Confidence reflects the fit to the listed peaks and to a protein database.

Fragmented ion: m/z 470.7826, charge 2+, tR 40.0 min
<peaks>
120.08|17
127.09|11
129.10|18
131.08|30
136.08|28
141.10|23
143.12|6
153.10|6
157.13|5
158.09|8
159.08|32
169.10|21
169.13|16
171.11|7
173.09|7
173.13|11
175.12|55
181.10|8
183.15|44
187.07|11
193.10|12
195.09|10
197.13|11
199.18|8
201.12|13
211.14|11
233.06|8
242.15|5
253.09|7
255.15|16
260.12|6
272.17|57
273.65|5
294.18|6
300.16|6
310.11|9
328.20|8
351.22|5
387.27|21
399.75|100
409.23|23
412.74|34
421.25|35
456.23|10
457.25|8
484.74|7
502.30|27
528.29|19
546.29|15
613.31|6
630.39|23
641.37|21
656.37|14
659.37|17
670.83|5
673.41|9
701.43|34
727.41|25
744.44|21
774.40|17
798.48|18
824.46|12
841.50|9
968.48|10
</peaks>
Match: none found
Neutral mass: 939.551 Da

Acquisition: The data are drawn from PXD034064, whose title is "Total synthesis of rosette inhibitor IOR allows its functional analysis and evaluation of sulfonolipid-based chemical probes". The peptides result from digestion with trypsin.